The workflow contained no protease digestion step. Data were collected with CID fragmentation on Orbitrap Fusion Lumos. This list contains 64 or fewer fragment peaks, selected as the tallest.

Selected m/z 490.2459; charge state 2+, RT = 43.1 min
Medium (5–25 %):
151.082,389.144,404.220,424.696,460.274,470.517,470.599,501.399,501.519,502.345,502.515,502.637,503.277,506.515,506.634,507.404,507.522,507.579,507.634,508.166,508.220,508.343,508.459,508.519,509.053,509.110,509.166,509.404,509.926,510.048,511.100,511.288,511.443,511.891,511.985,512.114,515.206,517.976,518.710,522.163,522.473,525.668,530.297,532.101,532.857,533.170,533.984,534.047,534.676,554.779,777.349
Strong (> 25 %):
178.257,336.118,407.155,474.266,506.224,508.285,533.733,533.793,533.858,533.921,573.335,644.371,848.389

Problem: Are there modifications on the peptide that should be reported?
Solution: No, there is none to report.

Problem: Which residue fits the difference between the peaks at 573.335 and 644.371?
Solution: A difference of 71.036 is observed; it matches alanine (A), residue mass 71.037.

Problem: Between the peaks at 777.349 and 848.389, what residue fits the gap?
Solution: Difference 71.040, in line with alanine (A) (residue mass 71.037).

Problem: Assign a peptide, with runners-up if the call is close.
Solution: {"DGYAVDRAI": 0.99}

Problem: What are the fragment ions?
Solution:
| m/z | ion |
|---|---|
| 644.371 | y6 |
| 474.266 | y4 |
| 573.335 | y5 |
| 336.118 | b3 |
| 407.155 | b4 |
| 848.389 | b8 |
| 506.224 | b5 |
| 424.696 | b8++ |
| 404.220 | y7++ |
| 777.349 | b7 |
| 389.144 | b4-H2O |

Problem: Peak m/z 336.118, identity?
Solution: The ion at m/z 336.118 is b3, corresponding to the first 3 residues (DGY), charge 1+.